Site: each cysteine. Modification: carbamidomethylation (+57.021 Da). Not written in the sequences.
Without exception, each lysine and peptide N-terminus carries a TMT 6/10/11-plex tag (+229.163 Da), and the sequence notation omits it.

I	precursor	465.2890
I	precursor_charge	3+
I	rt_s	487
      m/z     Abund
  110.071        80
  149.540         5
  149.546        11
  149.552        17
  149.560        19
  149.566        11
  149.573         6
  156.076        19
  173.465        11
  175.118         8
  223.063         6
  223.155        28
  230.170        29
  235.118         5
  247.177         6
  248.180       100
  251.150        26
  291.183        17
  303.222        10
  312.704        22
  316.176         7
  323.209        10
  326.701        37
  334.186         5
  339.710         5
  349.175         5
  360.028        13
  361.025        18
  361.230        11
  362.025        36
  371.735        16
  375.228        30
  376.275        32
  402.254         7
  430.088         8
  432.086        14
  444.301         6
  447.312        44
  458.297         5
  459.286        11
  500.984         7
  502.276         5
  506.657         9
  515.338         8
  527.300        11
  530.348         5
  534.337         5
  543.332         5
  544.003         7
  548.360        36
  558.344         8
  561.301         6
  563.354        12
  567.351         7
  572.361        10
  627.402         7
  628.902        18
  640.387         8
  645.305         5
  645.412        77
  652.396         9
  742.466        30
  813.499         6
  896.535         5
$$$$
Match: HLTAPPTAK
Estimated confidence: confident
Modifications: only the fixed ones; Formula: C58[13C]8H110N14[15N]2O16; Theoretical neutral mass: 1392.8495 Da; Precursor mass error: -3.1 ppm; Share of listed intensity explained: 47%; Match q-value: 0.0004; Protein: Calnexin-like protein (CTHT_0053590, G0SBH4); Measured neutral mass: 1392.845 Da; Order not fixed by the main ion series: H1-T3
Ions assigned: 376.275 y1; 447.312 y2; 548.360 y3; 645.412 y4; 323.209 y4++; 742.466 y5; 371.735 y5++; 813.499 y6; 291.183 b3++; 652.396 b4; 326.701 b4++; 375.228 b5++; 530.348 y3-H2O; 627.402 y4-H2O; 896.535 y7-H2O; 563.354 b3-H2O; 459.286 precursor-H2O+++; 110.071 imm. H; 230.170 whole tag

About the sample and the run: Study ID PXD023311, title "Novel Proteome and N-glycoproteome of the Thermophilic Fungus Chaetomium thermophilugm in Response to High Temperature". The sample was prepared from Thermochaetoides thermophila. The sample: strain: CGMCC 3.17990; material: mycelium; medium: CCM medium; time: 3 days growth; temperature: 30, 50 and 55 °C mixed in one TMT set; fraction: 2. The peptides result from digestion with trypsin. These are HCD spectra acquired on Q Exactive Plus.